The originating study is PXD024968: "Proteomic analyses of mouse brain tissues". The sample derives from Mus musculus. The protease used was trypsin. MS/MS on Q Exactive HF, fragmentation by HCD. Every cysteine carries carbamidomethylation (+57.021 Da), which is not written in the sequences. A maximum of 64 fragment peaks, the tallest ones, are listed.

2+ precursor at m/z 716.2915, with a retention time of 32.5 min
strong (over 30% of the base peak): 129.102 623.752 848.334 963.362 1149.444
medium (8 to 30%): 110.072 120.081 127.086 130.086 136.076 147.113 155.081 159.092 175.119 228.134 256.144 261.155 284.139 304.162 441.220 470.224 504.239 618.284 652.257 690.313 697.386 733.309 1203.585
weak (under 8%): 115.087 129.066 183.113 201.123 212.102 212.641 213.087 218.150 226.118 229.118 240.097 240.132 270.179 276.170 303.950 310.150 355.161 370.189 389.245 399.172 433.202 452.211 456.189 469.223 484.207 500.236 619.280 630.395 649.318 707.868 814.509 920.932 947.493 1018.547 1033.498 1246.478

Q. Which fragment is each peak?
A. 127.086 (int GP-CO), 129.066 (b2), 155.081 (int GP), 159.092 (imm(W)), 175.119 (y1), 212.102 (int GGP), 256.144 (int PW-CO), 284.139 (int PW), 304.162 (y2), 433.202 (y3), 441.220 (a5), 456.189 (int GPWD), 469.223 (b5), 504.239 (y4), 618.284 (y5), 623.752 (y10 2+), 652.257 (y11 2+), 733.309 (y6), 848.334 (y7), 963.362 (y8), 1149.444 (y9), 1246.478 (y10)

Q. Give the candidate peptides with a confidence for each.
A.
  AGGPWDDDNAEER [99%]

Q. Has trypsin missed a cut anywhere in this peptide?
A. Count: 0.